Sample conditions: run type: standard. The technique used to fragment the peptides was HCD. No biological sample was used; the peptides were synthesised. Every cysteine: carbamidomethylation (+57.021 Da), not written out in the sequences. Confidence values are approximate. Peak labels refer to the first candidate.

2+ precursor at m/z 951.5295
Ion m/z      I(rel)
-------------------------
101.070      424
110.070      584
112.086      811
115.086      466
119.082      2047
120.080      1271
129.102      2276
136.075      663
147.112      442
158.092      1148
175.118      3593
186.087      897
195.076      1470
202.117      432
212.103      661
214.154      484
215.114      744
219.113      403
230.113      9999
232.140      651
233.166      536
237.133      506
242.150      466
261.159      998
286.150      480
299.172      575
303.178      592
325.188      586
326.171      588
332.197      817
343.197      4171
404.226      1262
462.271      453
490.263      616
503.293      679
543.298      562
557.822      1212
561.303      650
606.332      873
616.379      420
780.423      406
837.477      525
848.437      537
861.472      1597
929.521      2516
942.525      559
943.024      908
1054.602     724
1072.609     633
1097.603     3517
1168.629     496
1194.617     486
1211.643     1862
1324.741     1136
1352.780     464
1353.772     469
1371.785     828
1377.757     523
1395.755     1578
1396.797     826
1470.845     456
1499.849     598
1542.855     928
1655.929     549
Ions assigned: 101.070 is immonium Q, 112.086 is immonium R-NH3, 120.080 is immonium F, 158.092 is y1-NH3+, 175.118 is y1+, 202.117 is a2+, 212.103 is b2-H2O+, 214.154 is QL-CO internal, 215.114 is y2-NH3+, 219.113 is FA internal, 230.113 is b2+, 232.140 is y2+, 233.166 is LF-CO internal, 242.150 is QL internal, 261.159 is LF internal, 286.150 is y3-NH3+, 299.172 is ALN internal, 303.178 is y3+, 325.188 is b3-H2O+, 326.171 is b3-NH3+, 332.197 is LFA internal, 343.197 is b3+, 404.226 is y4+, 462.271 is a4+, 490.263 is b4+, 503.293 is y5+, 543.298 is b5-H2O+, 557.822 is y11++, 561.303 is b5+, 606.332 is y12-NH3++, 616.379 is y6+, 861.472 is y9+, 942.525 is parent-H2O++, 943.024 is parent-NH3++, 1097.603 is y11-NH3+, 1211.643 is y12-NH3+, 1324.741 is y13-NH3+, 1395.755 is y14-NH3+, 1542.855 is y15-NH3+, 1655.929 is y16-NH3+
Potential peptides:
  TQLFALNPRSGTLVTAGR (99%)
Formula: C83H140N26O25 | Error: -2.0 ppm | Intensity explained: 72% | Bonds covered: 12 of 17